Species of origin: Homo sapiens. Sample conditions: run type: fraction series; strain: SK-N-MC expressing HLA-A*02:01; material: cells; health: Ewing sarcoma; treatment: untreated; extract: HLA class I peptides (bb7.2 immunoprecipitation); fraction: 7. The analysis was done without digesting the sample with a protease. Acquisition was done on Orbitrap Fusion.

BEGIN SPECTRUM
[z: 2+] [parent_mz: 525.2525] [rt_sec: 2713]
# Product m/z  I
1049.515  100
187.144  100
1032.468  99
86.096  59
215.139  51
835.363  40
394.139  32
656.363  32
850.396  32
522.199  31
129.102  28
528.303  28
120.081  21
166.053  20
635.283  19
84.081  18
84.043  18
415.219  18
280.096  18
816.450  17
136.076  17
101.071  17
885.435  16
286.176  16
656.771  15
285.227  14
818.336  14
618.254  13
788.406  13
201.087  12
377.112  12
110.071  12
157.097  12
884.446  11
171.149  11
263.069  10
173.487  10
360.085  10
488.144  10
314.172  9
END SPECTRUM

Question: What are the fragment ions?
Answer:
| m/z | ion |
|---|---|
| 84.043 | immonium E-H2O |
| 86.096 | immonium L/I |
| 101.071 | immonium Q |
| 166.053 | y1 |
| 187.144 | a2 |
| 201.087 | AE internal |
| 215.139 | b2 |
| 263.069 | y2-NH3 |
| 280.096 | y2 |
| 286.176 | b3 |
| 314.172 | LAE internal |
| 377.112 | y3-NH3 |
| 394.139 | y3 |
| 415.219 | b4 |
| 522.199 | y4 |
| 528.303 | b5 |
| 618.254 | y5-NH3 |
| 635.283 | y5 |
| 656.363 | b6 |
| 818.336 | y7-NH3 |
| 835.363 | y7 |
| 884.446 | b8 |

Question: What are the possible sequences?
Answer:
  TLAELQNNM[+15.9949]: very high

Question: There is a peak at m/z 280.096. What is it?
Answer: Peak at m/z 280.096, assigned y2: the last 2 residues (NM), charge 1+.

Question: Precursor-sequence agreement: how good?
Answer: m/z calculated: 525.2502. Resulting error: +4.3 ppm.

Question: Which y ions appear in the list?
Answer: y1, y2, y3, y4, y5 and y7.